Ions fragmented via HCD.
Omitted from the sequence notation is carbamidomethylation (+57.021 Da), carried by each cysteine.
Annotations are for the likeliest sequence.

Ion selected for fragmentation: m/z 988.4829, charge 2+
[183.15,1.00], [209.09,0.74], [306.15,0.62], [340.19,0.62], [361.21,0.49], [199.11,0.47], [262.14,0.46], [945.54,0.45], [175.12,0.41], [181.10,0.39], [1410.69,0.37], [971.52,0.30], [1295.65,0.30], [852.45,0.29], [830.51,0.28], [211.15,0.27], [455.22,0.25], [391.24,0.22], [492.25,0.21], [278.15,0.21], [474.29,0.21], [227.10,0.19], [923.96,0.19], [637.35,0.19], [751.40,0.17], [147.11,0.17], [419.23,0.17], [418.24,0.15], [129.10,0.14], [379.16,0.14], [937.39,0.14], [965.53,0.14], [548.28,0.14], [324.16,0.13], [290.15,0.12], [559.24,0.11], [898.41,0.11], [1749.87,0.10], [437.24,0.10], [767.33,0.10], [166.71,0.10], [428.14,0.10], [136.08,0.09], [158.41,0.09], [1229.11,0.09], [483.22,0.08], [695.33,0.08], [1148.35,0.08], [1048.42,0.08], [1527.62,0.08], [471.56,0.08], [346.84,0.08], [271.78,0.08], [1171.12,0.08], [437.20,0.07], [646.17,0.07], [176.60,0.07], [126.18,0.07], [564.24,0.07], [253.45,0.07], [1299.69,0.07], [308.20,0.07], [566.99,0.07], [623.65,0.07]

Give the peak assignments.
147.11 = y1, 262.14 = y2, 361.21 = y3, 474.29 = y4, 637.35 = y5, 751.40 = y6, 852.45 = y7, 965.53 = y8, 1295.65 = y12, 1410.69 = y13, 1749.87 = y16, 923.96 = y17^2, 227.10 = b2, 324.16 = b3, 437.24 = b4, 129.10 = y1-18, 209.09 = b2-18, 306.15 = b3-18, 419.23 = b4-18, 548.28 = b5-18, 199.11 = a2, 183.15 = internal-PL-28, 211.15 = internal-PL, 308.20 = internal-PPL, 340.19 = internal-PLE, 379.16 = internal-TNY, 455.22 = internal-PLED, 492.25 = internal-ITNY, 136.08 = Imm-Y

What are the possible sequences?
  EPPLEDGGSEITNYIVDK 0.99